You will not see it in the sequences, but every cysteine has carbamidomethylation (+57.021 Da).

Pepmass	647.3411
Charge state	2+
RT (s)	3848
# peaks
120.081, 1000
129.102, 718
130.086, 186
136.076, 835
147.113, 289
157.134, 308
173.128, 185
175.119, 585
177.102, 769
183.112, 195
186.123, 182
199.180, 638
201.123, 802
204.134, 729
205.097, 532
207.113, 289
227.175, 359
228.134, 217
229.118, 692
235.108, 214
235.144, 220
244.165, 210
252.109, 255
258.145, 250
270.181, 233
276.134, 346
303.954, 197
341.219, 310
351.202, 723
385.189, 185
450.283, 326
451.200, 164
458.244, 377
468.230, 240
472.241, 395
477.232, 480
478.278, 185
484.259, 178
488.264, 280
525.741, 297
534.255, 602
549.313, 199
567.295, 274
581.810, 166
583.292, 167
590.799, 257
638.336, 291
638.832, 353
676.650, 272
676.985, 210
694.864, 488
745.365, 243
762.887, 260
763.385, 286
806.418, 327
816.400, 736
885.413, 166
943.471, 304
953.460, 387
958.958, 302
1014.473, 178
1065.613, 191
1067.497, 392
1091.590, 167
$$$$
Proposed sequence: LLNHAQEHFGK (confident, 99%)
Mods: none
Molecular formula: C58H88N18O16
Monoisotopic mass: 1292.6626 Da
Intensity explained: 58%
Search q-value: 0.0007
Neutral mass: 1292.668 Da
Residues the ladder does not order: Q6-E7
Peak identities: [(120.081, "F immonium"), (129.102, "y1-H2O"), (130.086, "y1-NH3"), (147.113, "y1"), (177.102, "FG-CO internal"), (186.123, "y2-H2O"), (199.180, "a2"), (204.134, "y2"), (205.097, "FG internal"), (227.175, "b2"), (228.134, "LN internal"), (252.109, "NH internal"), (341.219, "b3"), (351.202, "y3"), (450.283, "a4"), (468.230, "y8-H2O++"), (472.241, "b8++"), (477.232, "y8++"), (478.278, "b4"), (488.264, "y4"), (525.741, "y9-NH3++"), (534.255, "y9++"), (549.313, "b5"), (590.799, "y10++"), (638.336, "precursor-H2O++"), (638.832, "precursor-NH3++"), (745.365, "y6"), (806.418, "b7"), (816.400, "y7"), (943.471, "b8"), (953.460, "y8"), (1067.497, "y9")]

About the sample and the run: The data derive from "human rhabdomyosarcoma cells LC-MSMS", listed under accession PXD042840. This one is from Homo sapiens. Sample conditions: strain: RD cell line; EV-A71 strain H; material: cells; medium: DMEM with 2% FBS; treatment: EV-A71 infection + vehicle (PBS); dose: MOI 0.01; time: 24 h. The protease used was trypsin. The instrument was Q Exactive HF, and the fragmentation method was HCD.